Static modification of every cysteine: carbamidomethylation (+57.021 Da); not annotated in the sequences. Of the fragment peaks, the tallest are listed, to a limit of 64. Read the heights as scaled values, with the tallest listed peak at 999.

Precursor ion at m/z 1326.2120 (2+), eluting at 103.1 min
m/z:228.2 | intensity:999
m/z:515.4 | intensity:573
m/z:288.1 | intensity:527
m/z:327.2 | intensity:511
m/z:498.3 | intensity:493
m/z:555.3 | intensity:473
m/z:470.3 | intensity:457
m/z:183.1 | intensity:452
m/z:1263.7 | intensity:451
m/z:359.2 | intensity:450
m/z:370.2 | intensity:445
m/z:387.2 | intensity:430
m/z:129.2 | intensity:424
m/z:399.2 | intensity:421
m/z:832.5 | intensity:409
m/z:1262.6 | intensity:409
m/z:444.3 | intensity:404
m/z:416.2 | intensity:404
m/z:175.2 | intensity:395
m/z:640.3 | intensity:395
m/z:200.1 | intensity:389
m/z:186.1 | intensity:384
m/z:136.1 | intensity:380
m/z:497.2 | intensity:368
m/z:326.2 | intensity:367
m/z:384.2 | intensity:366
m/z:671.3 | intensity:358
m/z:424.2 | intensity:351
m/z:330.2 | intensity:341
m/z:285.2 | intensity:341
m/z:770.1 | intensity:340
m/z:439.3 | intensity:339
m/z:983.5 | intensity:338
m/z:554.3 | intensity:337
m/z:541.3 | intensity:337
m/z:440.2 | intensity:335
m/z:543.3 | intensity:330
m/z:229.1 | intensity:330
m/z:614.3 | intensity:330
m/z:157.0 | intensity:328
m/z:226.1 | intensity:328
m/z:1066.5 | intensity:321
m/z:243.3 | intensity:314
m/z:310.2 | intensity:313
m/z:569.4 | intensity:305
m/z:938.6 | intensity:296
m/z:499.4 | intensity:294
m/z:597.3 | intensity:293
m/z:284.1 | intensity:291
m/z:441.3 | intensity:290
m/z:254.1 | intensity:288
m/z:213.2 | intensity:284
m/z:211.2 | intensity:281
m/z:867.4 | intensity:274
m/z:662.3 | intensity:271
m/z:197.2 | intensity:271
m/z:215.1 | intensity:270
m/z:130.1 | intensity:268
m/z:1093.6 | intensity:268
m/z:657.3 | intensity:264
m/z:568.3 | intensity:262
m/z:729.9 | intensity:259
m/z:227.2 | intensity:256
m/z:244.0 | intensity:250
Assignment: VQVGMVGVNVPIPVPVAYHTFGGWK [secure, 99%]
Mods: none
Error: +0.0 ppm
Intensity explained: 33%
From protein: methylmalonate-semialdehyde dehydrogenase (CoA acylating) (mmsA, I7F8Q0)
Neutral mass: 2650.409 Da
Assignments:
m/z:228.2 | intensity:999 | ann:b2
m/z:515.4 | intensity:573 | ann:b5
m/z:288.1 | intensity:527 | ann:?
m/z:327.2 | intensity:511 | ann:b3
m/z:498.3 | intensity:493 | ann:b5-NH3
m/z:555.3 | intensity:473 | ann:?
m/z:470.3 | intensity:457 | ann:?
m/z:183.1 | intensity:452 | ann:?
m/z:1263.7 | intensity:451 | ann:?
m/z:359.2 | intensity:450 | ann:?
m/z:370.2 | intensity:445 | ann:?
m/z:387.2 | intensity:430 | ann:?
m/z:129.2 | intensity:424 | ann:y1-H2O
m/z:399.2 | intensity:421 | ann:?
m/z:832.5 | intensity:409 | ann:y7
m/z:1262.6 | intensity:409 | ann:y11
m/z:444.3 | intensity:404 | ann:?
m/z:416.2 | intensity:404 | ann:?
m/z:175.2 | intensity:395 | ann:?
m/z:640.3 | intensity:395 | ann:?
m/z:200.1 | intensity:389 | ann:a2
m/z:186.1 | intensity:384 | ann:?
m/z:136.1 | intensity:380 | ann:Imm-Y
m/z:497.2 | intensity:368 | ann:?
m/z:326.2 | intensity:367 | ann:?
m/z:384.2 | intensity:366 | ann:b4
m/z:671.3 | intensity:358 | ann:b7
m/z:424.2 | intensity:351 | ann:?
m/z:330.2 | intensity:341 | ann:?
m/z:285.2 | intensity:341 | ann:?
m/z:770.1 | intensity:340 | ann:?
m/z:439.3 | intensity:339 | ann:?
m/z:983.5 | intensity:338 | ann:b10
m/z:554.3 | intensity:337 | ann:?
m/z:541.3 | intensity:337 | ann:?
m/z:440.2 | intensity:335 | ann:?
m/z:543.3 | intensity:330 | ann:?
m/z:229.1 | intensity:330 | ann:?
m/z:614.3 | intensity:330 | ann:b6
m/z:157.0 | intensity:328 | ann:?
m/z:226.1 | intensity:328 | ann:?
m/z:1066.5 | intensity:321 | ann:y9
m/z:243.3 | intensity:314 | ann:?
m/z:310.2 | intensity:313 | ann:b3-NH3
m/z:569.4 | intensity:305 | ann:?
m/z:938.6 | intensity:296 | ann:?
m/z:499.4 | intensity:294 | ann:?
m/z:597.3 | intensity:293 | ann:b6-NH3
m/z:284.1 | intensity:291 | ann:?
m/z:441.3 | intensity:290 | ann:?
m/z:254.1 | intensity:288 | ann:?
m/z:213.2 | intensity:284 | ann:?
m/z:211.2 | intensity:281 | ann:b2-NH3
m/z:867.4 | intensity:274 | ann:b9-NH3
m/z:662.3 | intensity:271 | ann:?
m/z:197.2 | intensity:271 | ann:?
m/z:215.1 | intensity:270 | ann:?
m/z:130.1 | intensity:268 | ann:?
m/z:1093.6 | intensity:268 | ann:?
m/z:657.3 | intensity:264 | ann:?
m/z:568.3 | intensity:262 | ann:?
m/z:729.9 | intensity:259 | ann:y13^2
m/z:227.2 | intensity:256 | ann:?
m/z:244.0 | intensity:250 | ann:?

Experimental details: The sample under study is from Mycolicibacterium smegmatis. Recorded for this sample: material: whole cells; medium: Middlebrook 7H9; time: mid-exponential phase (OD600 0.8); genotype: wild type. Digestion was done with trypsin. Measured on Orbitrap Fusion. Fragment tolerance: 0.5 m/z.